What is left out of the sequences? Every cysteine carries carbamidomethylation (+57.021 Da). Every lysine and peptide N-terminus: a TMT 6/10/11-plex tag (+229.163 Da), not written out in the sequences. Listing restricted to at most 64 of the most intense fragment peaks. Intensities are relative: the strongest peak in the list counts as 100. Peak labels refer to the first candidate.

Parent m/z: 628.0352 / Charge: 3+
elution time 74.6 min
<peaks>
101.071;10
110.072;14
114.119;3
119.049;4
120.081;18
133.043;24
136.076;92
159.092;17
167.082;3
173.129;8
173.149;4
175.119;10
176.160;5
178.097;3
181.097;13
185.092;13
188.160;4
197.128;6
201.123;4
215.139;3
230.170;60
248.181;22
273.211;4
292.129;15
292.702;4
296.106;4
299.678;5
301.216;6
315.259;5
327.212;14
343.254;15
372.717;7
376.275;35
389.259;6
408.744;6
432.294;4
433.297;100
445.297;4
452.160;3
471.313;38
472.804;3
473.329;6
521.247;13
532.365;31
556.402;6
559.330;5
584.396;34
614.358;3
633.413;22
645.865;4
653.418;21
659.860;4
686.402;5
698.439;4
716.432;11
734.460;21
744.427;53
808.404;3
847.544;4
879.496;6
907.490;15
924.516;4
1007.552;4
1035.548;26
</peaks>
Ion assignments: 101.071 (immonium Q) | 133.043 (immonium C(cam)) | 136.076 (immonium Y) | 173.129 (int(TV-CO)) | 197.128 (int(LT-H2O)) | 201.123 (int(TV)) | 215.139 (int(LT)) | 230.170 (tag ion) | 292.129 (int(YQ)) | 315.259 (a1) | 343.254 (b1) | 376.275 (y1) | 433.297 (y2) | 452.160 (int(CYQ)) | 471.313 (b2) | 532.365 (y3) | 556.402 (a3) | 584.396 (b3) | 633.413 (y4) | 716.432 (a4) | 734.460 (y5) | 744.427 (b4) | 847.544 (y6) | 879.496 (a5) | 907.490 (b5) | 1007.552 (a6) | 1035.548 (b6)
Leading candidate: LQLCYQLTTVGK
Confidence: 90%
Alternative assignments: none close
Modifications: only the fixed ones; Formula: C79[13C]8H146N18[15N]2O23S; Monoisotopic mass: 1881.0800 Da; Precursor mass error: +2.0 ppm; Intensity explained: 71%; Bond coverage: 11 of 11; From protein: Coatomer subunit alpha (Copa, Q8CIE6); Protein positions: 1010-1021

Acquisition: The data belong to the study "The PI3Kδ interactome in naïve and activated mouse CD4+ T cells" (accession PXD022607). The sample under study is from Mus musculus. The sample: material: CD4+ T cell blasts; extract: streptavidin affinity purification; mixed: p110δ-AviTag vs control pull-down, unstimulated vs TCR-stimulated. Digestion of the proteins employed trypsin. Fragmentation was carried out by HCD, with Q Exactive Plus as the instrument.